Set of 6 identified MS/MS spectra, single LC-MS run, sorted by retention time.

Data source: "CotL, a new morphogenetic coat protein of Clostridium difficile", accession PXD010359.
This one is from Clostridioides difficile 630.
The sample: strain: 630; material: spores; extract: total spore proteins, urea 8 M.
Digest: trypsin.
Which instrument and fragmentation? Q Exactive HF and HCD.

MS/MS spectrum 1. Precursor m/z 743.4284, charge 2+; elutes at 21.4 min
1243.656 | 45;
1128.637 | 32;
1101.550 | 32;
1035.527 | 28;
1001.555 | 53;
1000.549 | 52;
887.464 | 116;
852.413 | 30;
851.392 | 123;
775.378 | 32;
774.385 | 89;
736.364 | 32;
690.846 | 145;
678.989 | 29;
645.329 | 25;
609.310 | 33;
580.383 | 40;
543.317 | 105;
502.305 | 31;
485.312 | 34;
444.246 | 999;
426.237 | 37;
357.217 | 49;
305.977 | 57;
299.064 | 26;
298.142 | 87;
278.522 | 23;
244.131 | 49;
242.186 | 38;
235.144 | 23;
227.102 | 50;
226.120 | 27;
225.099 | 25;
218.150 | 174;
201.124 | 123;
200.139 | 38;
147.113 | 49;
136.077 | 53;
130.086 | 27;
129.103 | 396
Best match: LKDKLIENNNGVK picked at isotope +1
ID confidence: very high
Fragment matches: y1-H2O 129.10 | y1-NH3 130.09 | y1 147.11 | b2 242.19 | b3 357.22 | b4 485.31 | b5-H2O 580.38 | y6 645.33 | y7 774.39 | y8 887.46 | y9 1000.55 | y9 isotope 1001.56 | y10 1128.64 | y11 1243.66

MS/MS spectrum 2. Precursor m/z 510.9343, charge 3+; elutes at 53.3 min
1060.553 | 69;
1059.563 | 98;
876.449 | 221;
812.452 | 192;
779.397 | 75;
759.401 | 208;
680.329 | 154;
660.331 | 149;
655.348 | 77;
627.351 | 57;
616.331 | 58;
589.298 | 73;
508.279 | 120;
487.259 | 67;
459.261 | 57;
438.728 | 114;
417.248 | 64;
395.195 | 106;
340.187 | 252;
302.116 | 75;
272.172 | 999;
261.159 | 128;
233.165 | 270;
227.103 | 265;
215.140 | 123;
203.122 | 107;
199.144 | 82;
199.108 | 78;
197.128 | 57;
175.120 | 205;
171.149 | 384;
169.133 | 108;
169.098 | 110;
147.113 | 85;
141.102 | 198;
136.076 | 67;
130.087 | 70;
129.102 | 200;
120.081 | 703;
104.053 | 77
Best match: PAPELFPVEEM[+15.9949]KK
ID confidence: very high
Fragment matches: imm M 104.05 | imm F 120.08 | y1-H2O 129.10 | y1-NH3 130.09 | a2 141.10 | y1 147.11 | b2 169.10 | int. PEL 340.19 | b4 395.20 | y7 2+ 438.73 | int. PELF 487.26 | b5 508.28 | y5-CH4SO 616.33 | a6 627.35 | b6 655.35 | y5 680.33 | y6 779.40 | y7-CH4SO 812.45 | y7 876.45

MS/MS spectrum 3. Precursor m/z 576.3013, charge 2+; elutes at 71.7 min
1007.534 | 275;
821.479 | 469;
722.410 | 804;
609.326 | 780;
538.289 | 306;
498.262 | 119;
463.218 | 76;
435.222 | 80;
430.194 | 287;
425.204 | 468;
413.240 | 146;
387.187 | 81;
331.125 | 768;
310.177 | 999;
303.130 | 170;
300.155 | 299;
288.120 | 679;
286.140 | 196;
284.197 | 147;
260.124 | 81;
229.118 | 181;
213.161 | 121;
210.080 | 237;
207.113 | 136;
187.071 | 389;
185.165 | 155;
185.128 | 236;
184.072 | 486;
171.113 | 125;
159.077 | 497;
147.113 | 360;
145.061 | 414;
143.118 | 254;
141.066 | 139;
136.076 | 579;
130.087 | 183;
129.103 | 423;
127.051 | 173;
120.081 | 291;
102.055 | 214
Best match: [+43.0058]-TGEVIALDYK
ID confidence: high
Fragment matches: imm E 102.06 | y1-H2O 129.10 | y1-NH3 130.09 | imm Y 136.08 | b1 145.06 | y1 147.11 | int. GE-CO 159.08 | b2-H2O 184.07 | int. IA 185.13 | int. VI-CO 185.17 | int. GE 187.07 | int. VI 213.16 | int. EV 229.12 | int. VIA 284.20 | int. GEV 286.14 | int. ALD 300.16 | a3 303.13 | y2 310.18 | b3 331.13 | int. EVIA 413.24 | y3 425.20 | b4 430.19 | int. ALDY 463.22 | y4 538.29 | y5 609.33 | y6 722.41 | y7 821.48 | y9 1007.53

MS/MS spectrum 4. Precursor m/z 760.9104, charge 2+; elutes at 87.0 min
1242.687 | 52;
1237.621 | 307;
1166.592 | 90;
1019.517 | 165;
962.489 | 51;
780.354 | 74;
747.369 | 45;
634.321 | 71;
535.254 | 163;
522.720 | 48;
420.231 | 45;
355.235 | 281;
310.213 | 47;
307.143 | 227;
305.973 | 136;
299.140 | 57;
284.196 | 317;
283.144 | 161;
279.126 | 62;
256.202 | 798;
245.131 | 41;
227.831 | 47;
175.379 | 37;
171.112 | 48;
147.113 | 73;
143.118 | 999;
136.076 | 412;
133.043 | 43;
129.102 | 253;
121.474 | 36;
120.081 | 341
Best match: [+57.0215]-IIAFGGGTIVDIC[+57.0215]K
ID confidence: high
Fragment matches: imm F 120.08 | y1-H2O 129.10 | imm C(cam) 133.04 | a1 143.12 | y1 147.11 | b1 171.11 | a2 256.20 | b2 284.20 | y2 307.14 | b3 355.24 | y3 420.23 | y4 535.25 | y5 634.32 | y9 962.49 | y10 1019.52 | y11 1166.59 | y12 1237.62

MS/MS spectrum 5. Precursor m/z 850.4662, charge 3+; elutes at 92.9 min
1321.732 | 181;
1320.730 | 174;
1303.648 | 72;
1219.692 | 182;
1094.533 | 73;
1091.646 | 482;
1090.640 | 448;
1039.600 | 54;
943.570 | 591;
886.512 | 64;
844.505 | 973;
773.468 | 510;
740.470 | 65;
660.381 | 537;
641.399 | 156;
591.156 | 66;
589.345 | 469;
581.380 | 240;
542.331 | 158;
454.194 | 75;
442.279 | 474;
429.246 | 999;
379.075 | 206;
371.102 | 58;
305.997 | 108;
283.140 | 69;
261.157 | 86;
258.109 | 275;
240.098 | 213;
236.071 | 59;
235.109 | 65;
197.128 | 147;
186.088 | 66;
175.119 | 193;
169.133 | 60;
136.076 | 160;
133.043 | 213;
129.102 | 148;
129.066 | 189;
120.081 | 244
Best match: EQVDVNELRELIANGQVVIPANK picked at isotope +1
ID confidence: high
Fragment matches: y1-H2O 129.10 | b2-H2O 240.10 | b2 258.11 | y2 261.16 | int. PAN 283.14 | y4 429.25 | b4-H2O 454.19 | y5 542.33 | y6 641.40 | y7 740.47 | y10 1039.60

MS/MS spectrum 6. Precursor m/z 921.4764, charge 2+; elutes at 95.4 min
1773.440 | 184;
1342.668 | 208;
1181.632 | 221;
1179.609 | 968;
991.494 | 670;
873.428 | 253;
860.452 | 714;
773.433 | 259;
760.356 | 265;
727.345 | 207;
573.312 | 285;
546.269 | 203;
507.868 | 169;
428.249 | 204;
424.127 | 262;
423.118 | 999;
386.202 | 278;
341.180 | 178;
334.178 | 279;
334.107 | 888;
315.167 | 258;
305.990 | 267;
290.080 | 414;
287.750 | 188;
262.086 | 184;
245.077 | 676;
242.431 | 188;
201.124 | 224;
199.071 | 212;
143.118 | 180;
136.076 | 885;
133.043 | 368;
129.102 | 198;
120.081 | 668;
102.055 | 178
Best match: SGGLLAYPLIELC[+57.0215]YSGK picked at isotope +1
ID confidence: high
Fragment matches: imm E 102.06 | y1-H2O 129.10 | imm C(cam) 133.04 | imm Y 136.08 | b4 315.17 | b5 428.25 | y6 727.35 | y10 1179.61 | y11 1342.67